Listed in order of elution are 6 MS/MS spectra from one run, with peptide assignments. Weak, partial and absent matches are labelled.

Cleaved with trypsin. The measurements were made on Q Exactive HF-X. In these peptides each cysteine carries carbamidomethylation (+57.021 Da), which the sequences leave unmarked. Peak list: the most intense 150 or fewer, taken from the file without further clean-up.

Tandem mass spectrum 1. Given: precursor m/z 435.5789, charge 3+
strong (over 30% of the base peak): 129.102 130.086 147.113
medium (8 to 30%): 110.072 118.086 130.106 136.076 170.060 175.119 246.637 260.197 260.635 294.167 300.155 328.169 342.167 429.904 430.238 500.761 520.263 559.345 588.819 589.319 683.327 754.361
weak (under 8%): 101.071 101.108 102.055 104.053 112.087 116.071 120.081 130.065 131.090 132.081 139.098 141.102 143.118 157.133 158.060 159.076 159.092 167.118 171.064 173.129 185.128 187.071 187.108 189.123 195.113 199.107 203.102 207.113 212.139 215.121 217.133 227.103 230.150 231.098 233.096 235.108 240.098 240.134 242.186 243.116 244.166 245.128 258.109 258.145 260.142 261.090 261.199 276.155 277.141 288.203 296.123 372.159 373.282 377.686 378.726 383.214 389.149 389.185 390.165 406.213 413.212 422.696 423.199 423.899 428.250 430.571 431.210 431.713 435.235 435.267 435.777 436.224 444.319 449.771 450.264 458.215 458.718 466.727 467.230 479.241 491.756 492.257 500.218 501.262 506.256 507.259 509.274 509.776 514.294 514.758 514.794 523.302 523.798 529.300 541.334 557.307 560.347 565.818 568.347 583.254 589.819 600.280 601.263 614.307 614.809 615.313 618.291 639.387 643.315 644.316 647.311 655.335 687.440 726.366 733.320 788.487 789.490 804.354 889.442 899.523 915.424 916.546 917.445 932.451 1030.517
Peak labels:
147.113: y1
260.197: y2
373.282: y3
444.319: y4
559.345: y5
687.440: y6
788.487: y7
916.546: y8
523.302: y9++
588.819: y10++
260.142: b2
389.185: b3
618.291: b5
431.210: b7++
932.451: b8
466.727: b8++
129.102: y1-H2O
130.086: y1-NH3
242.186: y2-H2O
541.334: y5-H2O
899.523: y8-NH3
449.771: y8-H2O++
450.264: y8-NH3++
514.294: y9-H2O++
243.116: b2-NH3
372.159: b3-NH3
500.218: b4-NH3
600.280: b5-H2O
601.263: b5-NH3
422.696: b7-NH3++
915.424: b8-NH3
458.215: b8-NH3++
514.758: b9-NH3++
101.108: a1
429.904: precursor-NH3+++
300.155: int DAL
389.149: int MEQ
428.250: int KDAL
101.071: imm Q
102.055: imm E
104.053: imm M
130.106: y1-H2O M+1
131.090: y1-NH3 M+1
261.199: y2 M+1
423.199: b7-NH3++ M+1
430.238: precursor-NH3+++ M+1
430.571: precursor-NH3+++ M+2
431.713: b7++ M+1
458.718: b8-NH3++ M+1
467.230: b8++ M+1
514.794: y9-H2O++ M+1
560.347: y5 M+1
589.319: y10++ M+1
589.819: y10++ M+2
789.490: y7 M+1
Possible sequences:
  KMEQTKDALLK (prob. 99%)

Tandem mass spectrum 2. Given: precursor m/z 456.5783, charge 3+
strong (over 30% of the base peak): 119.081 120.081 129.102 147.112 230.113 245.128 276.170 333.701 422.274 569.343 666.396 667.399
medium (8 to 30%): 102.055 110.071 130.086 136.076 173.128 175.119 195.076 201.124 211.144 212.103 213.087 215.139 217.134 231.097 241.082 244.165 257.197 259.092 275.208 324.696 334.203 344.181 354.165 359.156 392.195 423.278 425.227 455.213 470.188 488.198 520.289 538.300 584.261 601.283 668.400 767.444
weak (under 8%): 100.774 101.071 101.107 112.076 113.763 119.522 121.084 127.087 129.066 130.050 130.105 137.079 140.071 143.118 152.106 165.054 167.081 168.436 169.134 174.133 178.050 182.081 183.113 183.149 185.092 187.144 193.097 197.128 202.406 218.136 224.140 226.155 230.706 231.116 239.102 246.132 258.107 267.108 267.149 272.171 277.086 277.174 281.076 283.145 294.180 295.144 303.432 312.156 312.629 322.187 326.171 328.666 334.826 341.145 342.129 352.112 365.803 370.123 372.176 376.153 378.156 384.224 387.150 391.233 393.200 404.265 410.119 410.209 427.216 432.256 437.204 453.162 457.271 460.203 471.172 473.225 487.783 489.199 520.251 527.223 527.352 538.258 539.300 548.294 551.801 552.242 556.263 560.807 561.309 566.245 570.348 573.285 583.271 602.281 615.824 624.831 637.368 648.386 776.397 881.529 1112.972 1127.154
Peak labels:
147.112: y1
275.208: y2
422.274: y3
569.343: y4
666.396: y5
333.701: y5++
767.444: y6
384.224: y6++
230.113: b2
359.156: b3
488.198: b4
601.283: b5
129.102: y1-H2O
130.086: y1-NH3
257.197: y2-H2O
404.265: y3-H2O
432.256: y7-NH3++
560.807: y9-H2O++
624.831: y10-H2O++
212.103: b2-H2O
213.087: b2-NH3
341.145: b3-H2O
342.129: b3-NH3
470.188: b4-H2O
471.172: b4-NH3
583.271: b5-H2O
584.261: b5-NH3
460.203: a4
573.285: a5
326.171: int ELT-H2O
344.181: int ELT
354.165: int EEL-H2O
372.176: int EEL
387.150: int QEE
392.195: int PFF
473.225: int EELT
520.289: int PFFK
101.071: imm Q
101.107: imm K
102.055: imm E
120.081: imm F
121.084: imm F M+1
130.105: y1-H2O M+1
231.116: b2 M+1
334.203: y5++ M+1
393.200: int PFF M+1
423.278: y3 M+1
489.199: b4 M+1
561.309: y9-H2O++ M+1
570.348: y4 M+1
602.281: b5 M+1
667.399: y5 M+1
668.400: y5 M+2
Possible sequences:
  TQEELTPFFKK (prob. 98%)

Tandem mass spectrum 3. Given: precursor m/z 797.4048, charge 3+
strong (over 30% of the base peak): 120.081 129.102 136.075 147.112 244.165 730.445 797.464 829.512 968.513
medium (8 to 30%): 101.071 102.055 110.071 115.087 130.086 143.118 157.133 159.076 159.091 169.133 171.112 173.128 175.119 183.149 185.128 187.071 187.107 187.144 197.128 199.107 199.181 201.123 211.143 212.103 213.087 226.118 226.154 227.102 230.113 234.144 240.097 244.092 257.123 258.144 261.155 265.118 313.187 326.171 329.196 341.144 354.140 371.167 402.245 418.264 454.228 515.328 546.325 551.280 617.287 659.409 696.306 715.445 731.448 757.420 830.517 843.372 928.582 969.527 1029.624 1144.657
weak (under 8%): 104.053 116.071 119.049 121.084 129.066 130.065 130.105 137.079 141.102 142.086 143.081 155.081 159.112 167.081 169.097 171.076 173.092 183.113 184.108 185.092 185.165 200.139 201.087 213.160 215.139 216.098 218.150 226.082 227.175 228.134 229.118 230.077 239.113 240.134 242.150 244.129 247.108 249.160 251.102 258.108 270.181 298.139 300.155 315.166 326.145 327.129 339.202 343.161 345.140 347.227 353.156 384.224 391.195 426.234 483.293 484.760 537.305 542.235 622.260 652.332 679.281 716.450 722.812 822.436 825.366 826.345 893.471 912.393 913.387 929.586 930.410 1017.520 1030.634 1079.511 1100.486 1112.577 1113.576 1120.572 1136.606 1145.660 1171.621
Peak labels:
147.112: y1
234.144: y2
347.227: y3
418.264: y4
546.325: y5
659.409: y6
730.445: y7
829.512: y8
928.582: y9
1029.624: y10
1144.657: y11
257.123: b2
371.167: b3
696.306: b7
843.372: b8
930.410: b9
129.102: y1-H2O
130.086: y1-NH3
201.123: y4-NH3++
239.113: b2-H2O
240.097: b2-NH3
353.156: b3-H2O
354.140: b3-NH3
622.260: b6-NH3
679.281: b7-NH3
825.366: b8-H2O
826.345: b8-NH3
912.393: b9-H2O
1100.486: b11-H2O
101.071: a1
270.181: int VVA
313.187: int ALQ
326.145: int NPN
327.129: int TQD-H2O
345.140: int TQD
384.224: int ALQA
120.081: imm F
121.084: imm F M+1
130.105: y1-H2O M+1
731.448: y7 M+1
830.517: y8 M+1
929.586: y9 M+1
1030.634: y10 M+1
1145.660: y11 M+1
Possible sequences:
  QQNPNGGFSSTQDTVVALQALSK (prob. 99%)

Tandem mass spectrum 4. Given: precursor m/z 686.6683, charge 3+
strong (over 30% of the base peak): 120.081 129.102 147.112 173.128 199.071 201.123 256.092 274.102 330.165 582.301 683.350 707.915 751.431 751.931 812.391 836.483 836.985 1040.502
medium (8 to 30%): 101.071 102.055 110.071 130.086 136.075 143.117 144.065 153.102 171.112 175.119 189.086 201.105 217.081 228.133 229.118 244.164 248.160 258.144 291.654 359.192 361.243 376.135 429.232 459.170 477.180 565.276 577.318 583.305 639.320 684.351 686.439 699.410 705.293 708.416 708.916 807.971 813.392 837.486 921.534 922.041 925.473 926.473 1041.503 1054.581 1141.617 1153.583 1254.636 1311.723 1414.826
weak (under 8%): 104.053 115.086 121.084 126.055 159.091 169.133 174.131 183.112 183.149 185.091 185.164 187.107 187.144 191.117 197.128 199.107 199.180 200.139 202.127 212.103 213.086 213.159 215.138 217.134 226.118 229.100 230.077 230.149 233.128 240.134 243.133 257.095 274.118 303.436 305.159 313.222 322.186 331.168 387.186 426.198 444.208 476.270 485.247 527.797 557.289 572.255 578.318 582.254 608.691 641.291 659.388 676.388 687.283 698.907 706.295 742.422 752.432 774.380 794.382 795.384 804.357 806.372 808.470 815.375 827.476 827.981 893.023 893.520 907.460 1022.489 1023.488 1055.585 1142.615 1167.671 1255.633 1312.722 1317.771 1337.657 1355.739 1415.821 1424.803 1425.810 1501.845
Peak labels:
175.119: y1
322.186: y2
485.247: y3
582.301: y4
291.654: y4++
683.350: y5
812.391: y6
925.473: y7
1040.502: y8
1153.583: y9
1254.636: y10
815.375: y13++
201.123: b2
330.165: b3
429.232: b4
804.357: b7
305.159: y2-NH3
565.276: y4-NH3
794.382: y6-H2O
907.460: y7-H2O
1022.489: y8-H2O
806.372: y13-H2O++
183.112: b2-H2O
639.320: b6-H2O
173.128: a2
376.135: int PMM[Oxidation]
477.180: int PMM[Oxidation]T
705.293: int PMM[Oxidation]TLD
102.055: imm E
104.053: imm M
120.081: imm F
136.075: imm Y
121.084: imm F M+1
174.131: a2 M+1
202.127: b2 M+1
331.168: b3 M+1
583.305: y4 M+1
684.351: y5 M+1
706.295: int PMM[Oxidation]TLD M+1
795.384: y6-H2O M+1
813.392: y6 M+1
926.473: y7 M+1
1023.488: y8-H2O M+1
1041.503: y8 M+1
1255.633: y10 M+1
Possible sequences:
  TVEVPMM[Oxidation]TLDLETPYFR (prob. 65%)
  TVEVPM[Oxidation]MTLDLETPYFR (prob. 30%)

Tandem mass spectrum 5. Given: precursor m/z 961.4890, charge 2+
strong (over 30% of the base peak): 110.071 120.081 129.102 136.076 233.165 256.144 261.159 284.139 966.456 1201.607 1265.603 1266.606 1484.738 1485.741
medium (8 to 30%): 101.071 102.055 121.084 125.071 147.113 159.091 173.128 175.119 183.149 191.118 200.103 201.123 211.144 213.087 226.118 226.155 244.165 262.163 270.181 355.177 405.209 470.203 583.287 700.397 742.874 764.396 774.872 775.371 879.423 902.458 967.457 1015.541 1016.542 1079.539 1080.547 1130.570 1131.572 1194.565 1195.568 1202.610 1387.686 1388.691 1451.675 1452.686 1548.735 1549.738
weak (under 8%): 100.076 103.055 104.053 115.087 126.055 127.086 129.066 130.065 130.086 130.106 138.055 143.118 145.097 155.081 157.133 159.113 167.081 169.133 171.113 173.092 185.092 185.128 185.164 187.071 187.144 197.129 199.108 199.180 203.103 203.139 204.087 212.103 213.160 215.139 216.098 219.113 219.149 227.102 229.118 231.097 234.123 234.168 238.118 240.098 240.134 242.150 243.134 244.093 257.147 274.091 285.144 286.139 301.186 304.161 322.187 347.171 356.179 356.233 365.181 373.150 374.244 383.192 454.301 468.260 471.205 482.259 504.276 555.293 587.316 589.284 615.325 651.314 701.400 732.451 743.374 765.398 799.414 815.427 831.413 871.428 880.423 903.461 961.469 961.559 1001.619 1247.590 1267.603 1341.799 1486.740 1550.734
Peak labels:
175.119: y1
304.161: y2
405.209: y3
504.276: y4
651.314: y5
764.396: y6
879.423: y7
966.456: y8
1079.539: y9
1194.565: y10
1265.603: y11
1451.675: y12
1548.735: y13
774.872: y13++
831.413: y14++
261.159: b2
374.244: b3
587.316: y5-CH4SO
700.397: y6-CH4SO
815.427: y7-CH4SO
902.458: y8-CH4SO
1015.541: y9-CH4SO
1130.570: y10-CH4SO
1201.607: y11-CH4SO
1247.590: y11-H2O
1387.686: y12-CH4SO
1484.738: y13-CH4SO
742.874: y13-CH4SO++
799.414: y14-CH4SO++
356.233: b3-H2O
233.165: a2
355.177: int PWA
373.150: int WAD
468.260: int LPWA
470.203: int PWAD
583.287: int PWADL
102.055: imm E
104.053: imm M
120.081: imm F
159.091: imm W
121.084: imm F M+1
234.168: a2 M+1
262.163: b2 M+1
356.179: int PWA M+1
471.205: int PWAD M+1
701.400: y6-CH4SO M+1
743.374: y13-CH4SO++ M+1
765.398: y6 M+1
775.371: y13++ M+1
880.423: y7 M+1
903.461: y8-CH4SO M+1
967.457: y8 M+1
1016.542: y9-CH4SO M+1
1080.547: y9 M+1
1131.572: y10-CH4SO M+1
1195.568: y10 M+1
1202.610: y11-CH4SO M+1
1266.606: y11 M+1
1267.603: y11 M+2
1388.691: y12-CH4SO M+1
1452.686: y12 M+1
1485.741: y13-CH4SO M+1
1486.740: y13-CH4SO M+2
1549.738: y13 M+1
1550.734: y13 M+2
Possible sequences:
  IFLPWADLSDLM[Oxidation]VTER (prob. 99%)

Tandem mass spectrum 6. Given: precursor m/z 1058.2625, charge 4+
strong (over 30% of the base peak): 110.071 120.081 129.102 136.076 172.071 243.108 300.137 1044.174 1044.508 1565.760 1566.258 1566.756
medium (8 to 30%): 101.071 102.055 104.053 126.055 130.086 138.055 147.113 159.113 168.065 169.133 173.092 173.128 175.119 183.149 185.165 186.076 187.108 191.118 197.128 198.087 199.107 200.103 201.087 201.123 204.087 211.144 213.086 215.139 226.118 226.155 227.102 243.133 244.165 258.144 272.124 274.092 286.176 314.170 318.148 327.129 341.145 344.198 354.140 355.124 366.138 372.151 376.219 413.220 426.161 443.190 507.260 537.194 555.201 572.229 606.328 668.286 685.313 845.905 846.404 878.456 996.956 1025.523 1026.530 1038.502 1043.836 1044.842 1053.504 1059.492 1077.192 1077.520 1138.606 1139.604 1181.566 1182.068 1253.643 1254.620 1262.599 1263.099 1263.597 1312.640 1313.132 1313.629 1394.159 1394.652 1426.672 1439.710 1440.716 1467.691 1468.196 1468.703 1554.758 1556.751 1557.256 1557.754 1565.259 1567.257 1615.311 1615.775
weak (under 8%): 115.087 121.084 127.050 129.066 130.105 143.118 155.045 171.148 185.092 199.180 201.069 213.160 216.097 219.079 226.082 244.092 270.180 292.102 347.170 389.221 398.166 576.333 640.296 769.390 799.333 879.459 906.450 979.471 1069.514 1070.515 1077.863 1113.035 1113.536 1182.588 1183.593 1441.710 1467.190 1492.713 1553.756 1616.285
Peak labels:
147.113: y1
376.219: y3
576.333: y5
878.456: y8
1025.523: y9
1138.606: y10
1253.643: y11
1439.710: y12
1553.756: y13
845.905: y14++
1262.599: y21++
1467.190: y24++
1565.259: y26++
1043.836: y26+++
1182.588: y30+++
172.071: b2
243.108: b3
372.151: b4
443.190: b5
572.229: b6
685.313: b7
129.102: y1-H2O
130.086: y1-NH3
258.144: y2-NH3
1556.751: y26-NH3++
155.045: b2-NH3
226.082: b3-NH3
354.140: b4-H2O
355.124: b4-NH3
426.161: b5-NH3
555.201: b6-NH3
668.286: b7-NH3
799.333: b8-NH3
272.124: int AEA
286.176: int SVV
300.137: int MSV-H2O
314.170: int AEL
318.148: int MSV
344.198: int PVF
507.260: int PVFY
606.328: int PVFYV
769.390: int PVFYVY
101.071: imm Q
102.055: imm E
104.053: imm M
110.071: imm H
120.081: imm F
136.076: imm Y
121.084: imm F M+1
130.105: y1-H2O M+1
846.404: y14++ M+1
879.459: y8 M+1
1026.530: y9 M+1
1044.174: y26+++ M+1
1044.508: y26+++ M+2
1044.842: y26+++ M+3
1139.604: y10 M+1
1263.099: y21++ M+1
1263.597: y21++ M+2
1440.716: y12 M+1
1441.710: y12 M+2
1467.691: y24++ M+1
1468.196: y24++ M+2
1468.703: y24++ M+3
1554.758: y13 M+1
1557.256: y26-NH3++ M+1
1557.754: y26-NH3++ M+2
1565.760: y26++ M+1
1566.258: y26++ M+2
1566.756: y26++ M+3
Possible sequences:
  GNAEAELMSVVPVFYVYHYLEAGHNWDIFSTNSLTQK (prob. 90%)